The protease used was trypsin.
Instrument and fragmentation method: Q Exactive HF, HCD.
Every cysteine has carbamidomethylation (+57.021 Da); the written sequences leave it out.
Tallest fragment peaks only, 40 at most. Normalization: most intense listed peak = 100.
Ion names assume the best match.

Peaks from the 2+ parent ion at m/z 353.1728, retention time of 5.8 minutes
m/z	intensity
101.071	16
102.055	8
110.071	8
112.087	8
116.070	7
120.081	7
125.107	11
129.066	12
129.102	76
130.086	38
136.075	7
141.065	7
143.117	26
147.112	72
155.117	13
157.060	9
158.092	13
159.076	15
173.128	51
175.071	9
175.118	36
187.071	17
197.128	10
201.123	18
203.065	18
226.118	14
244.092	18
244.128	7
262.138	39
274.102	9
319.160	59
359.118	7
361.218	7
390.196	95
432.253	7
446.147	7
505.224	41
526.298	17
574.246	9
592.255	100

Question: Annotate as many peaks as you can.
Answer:
* 101.07 = AG-CO internal
* 129.07 = AG internal
* 129.10 = y1-H2O
* 130.09 = y1-NH3
* 147.11 = y1
* 159.08 = DA-CO internal
* 173.13 = a2
* 175.07 = SD-CO internal
* 187.07 = DA internal
* 201.12 = b2
* 203.07 = SD internal
* 244.09 = DAG internal
* 244.13 = y2-H2O
* 262.14 = y2
* 274.10 = SDA internal
* 319.16 = y3
* 359.12 = DAGD internal
* 390.20 = y4
* 505.22 = y5
* 574.25 = y6-H2O
* 592.26 = y6

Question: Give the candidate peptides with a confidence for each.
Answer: LSDAGDK - 99%

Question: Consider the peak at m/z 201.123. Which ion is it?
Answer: The peak at m/z 201.123 comes from b2, that is, the first 2 residues (LS), charge 1+.